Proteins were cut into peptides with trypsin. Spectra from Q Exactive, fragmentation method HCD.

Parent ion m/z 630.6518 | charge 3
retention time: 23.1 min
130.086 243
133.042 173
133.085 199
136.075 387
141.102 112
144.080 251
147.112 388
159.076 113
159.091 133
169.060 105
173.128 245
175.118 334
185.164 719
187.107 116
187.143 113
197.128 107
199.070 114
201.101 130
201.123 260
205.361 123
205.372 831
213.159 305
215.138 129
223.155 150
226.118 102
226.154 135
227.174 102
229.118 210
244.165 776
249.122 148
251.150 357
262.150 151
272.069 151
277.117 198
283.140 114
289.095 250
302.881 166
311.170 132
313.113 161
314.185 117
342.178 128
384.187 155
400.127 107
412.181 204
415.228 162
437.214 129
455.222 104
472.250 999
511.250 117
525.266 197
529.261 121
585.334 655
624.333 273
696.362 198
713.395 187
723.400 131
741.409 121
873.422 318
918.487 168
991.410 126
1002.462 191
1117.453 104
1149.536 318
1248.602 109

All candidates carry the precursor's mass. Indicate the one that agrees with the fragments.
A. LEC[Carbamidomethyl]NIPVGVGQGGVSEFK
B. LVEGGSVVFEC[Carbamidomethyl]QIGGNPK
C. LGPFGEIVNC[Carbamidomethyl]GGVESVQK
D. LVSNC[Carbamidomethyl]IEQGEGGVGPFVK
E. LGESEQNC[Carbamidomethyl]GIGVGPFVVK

LVEGGSVVFEC[Carbamidomethyl]QIGGNPK (B). b and y ions with a match: 1 for A, 13 for B, 3 for C, 3 for D and 2 for E.

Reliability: very high
Marked peaks:
y1+	147.112
y2+	244.165
y4+	415.228
y5+	472.250
y6+	585.334
y7+	713.395
y8+	873.422
y8++	437.214
y9+	1002.462
y10+	1149.536
y11+	1248.602
b2+	213.159
b8+	741.409
y1-NH3+	130.086
y2-H2O+	226.154
y5-NH3+	455.222
y7-NH3+	696.362
b6-H2O+	525.266
b7-H2O+	624.333
b8-H2O+	723.400
a2+	185.164
int SV	187.107
int VE-CO	201.123
int VE	229.118
int FE-CO	249.122
int FE	277.117
int C[Carbamidomethyl]Q	289.095
int IGGN	342.178
Imm-C(cam)	133.042